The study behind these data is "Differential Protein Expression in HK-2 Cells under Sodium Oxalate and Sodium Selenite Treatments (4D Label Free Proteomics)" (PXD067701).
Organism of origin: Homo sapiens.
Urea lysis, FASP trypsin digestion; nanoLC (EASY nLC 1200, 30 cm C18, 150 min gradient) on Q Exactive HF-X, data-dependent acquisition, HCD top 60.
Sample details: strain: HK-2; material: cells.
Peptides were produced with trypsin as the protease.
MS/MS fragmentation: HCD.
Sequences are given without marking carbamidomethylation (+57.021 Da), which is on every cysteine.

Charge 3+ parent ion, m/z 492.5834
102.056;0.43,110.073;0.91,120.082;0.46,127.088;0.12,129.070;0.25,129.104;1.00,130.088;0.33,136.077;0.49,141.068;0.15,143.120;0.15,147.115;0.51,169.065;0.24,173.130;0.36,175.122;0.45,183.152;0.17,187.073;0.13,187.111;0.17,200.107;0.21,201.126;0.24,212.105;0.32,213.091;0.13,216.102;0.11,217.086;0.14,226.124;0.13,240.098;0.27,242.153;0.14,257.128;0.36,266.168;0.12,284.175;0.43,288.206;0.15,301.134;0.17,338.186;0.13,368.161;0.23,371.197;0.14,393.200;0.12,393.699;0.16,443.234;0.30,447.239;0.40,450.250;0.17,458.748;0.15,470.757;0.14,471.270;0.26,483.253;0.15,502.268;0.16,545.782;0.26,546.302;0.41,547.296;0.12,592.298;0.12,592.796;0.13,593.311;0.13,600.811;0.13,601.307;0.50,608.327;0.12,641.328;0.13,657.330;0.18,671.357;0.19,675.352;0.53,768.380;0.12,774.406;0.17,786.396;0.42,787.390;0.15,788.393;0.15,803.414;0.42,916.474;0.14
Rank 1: EGAQSSLQEVYHK
Chance of being right: 99%
Precursor error: +15.7 ppm
Share of listed intensity explained: 64%
Protein match: Proteasome subunit alpha type-5 (PSMA5, P28066)
Position in protein: 175-187
Species: Homo sapiens
Measured neutral mass: 1474.728 Da
Peptide ends: one end was not made by the enzyme
Matched peaks: 102.056 [a1], 110.073 [immonium H], 129.104 [y1-H2O], 130.088 [y1-NH3], 136.077 [immonium Y], 147.115 [y1], 169.065 [b2-H2O], 173.130 [internal SL-CO], 187.073 [b2], 201.126 [internal SL], 240.098 [b3-H2O], 242.153 [internal LQ], 257.128 [internal GAQ], 284.175 [y2], 301.134 [internal YH], 368.161 [b4-H2O], 371.197 [internal LQE], 393.200 [y6-H2O++], 393.699 [y6-NH3++], 447.239 [y3], 458.748 [y7++], 502.268 [y8++], 545.782 [y9++], 546.302 [y4], 600.811 [y10-H2O++], 601.307 [y10-NH3++], 657.330 [y5-H2O], 675.352 [y5], 786.396 [y6-NH3], 803.414 [y6], 916.474 [y7]